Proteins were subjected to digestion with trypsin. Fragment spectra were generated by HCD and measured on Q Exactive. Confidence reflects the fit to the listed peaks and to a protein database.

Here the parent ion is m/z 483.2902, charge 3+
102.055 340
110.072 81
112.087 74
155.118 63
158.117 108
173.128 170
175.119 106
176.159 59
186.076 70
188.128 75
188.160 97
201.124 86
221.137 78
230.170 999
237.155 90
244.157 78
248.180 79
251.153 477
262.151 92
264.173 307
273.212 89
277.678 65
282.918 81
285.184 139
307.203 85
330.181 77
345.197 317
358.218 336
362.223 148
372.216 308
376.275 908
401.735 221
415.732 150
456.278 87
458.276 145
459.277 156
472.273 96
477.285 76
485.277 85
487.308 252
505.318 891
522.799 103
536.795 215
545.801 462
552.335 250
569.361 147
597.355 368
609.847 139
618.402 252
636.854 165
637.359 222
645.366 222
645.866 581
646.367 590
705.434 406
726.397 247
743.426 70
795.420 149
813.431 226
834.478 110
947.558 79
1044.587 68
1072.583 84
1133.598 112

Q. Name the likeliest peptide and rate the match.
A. (+229.16)-DRIESLEK(+229.16) [very strong]

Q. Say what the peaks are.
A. 102.055 [imm. E], 112.087 [imm. R-17], 173.128 [int SL-28], 201.124 [int SL], 230.170 [tag ion], 244.157 [y2-18^2], 251.153 [b2^2], 345.197 [b1], 372.216 [b4^2], 376.275 [y1], 415.732 [b5^2], 472.273 [b6^2], 477.285 [parent-18^3], 487.308 [y2-18], 505.318 [y2], 536.795 [b7^2], 552.335 [y7^2], 597.355 [b3-17], 618.402 [y3], 705.434 [y4], 726.397 [b4-17], 743.426 [b4], 813.431 [b5-17], 834.478 [y5], 947.558 [y6], 1044.587 [a7], 1072.583 [b7]

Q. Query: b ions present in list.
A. b1, b2, b4, b5, b6 and b7.

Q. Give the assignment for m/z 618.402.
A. The m/z 618.402 peak is y3, meaning the last 3 residues (LEK), charge 1+.